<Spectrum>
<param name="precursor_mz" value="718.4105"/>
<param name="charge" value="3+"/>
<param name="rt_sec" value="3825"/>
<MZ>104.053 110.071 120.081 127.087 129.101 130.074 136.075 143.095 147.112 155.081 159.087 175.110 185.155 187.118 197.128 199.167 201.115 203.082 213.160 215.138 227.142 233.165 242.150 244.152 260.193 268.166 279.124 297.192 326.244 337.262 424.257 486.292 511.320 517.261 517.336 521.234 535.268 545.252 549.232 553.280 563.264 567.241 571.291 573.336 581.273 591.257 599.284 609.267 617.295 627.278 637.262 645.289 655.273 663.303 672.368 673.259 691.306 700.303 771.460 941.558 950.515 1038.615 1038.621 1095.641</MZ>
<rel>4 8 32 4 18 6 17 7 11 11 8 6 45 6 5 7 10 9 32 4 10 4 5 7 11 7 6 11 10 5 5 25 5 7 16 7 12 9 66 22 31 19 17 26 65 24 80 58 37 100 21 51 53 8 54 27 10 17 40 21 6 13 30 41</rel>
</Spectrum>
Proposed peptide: VILFSSGPGTVGPGLVVSPELK
Reliability: probable
Calculated mass: 2152.2144 Da; Precursor mass error: -2.2 ppm; Explained intensity: 21%; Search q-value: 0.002
Peak annotations:
  120.081 imm. F
  129.101 y1-18
  147.112 y1
  213.160 b2
  260.193 y2
  268.166 int. PGL
  326.244 b3
  486.292 y4
  771.460 y7
  941.558 y9
  1038.621 y10
  1095.641 y11

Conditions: The sample was digested using trypsin.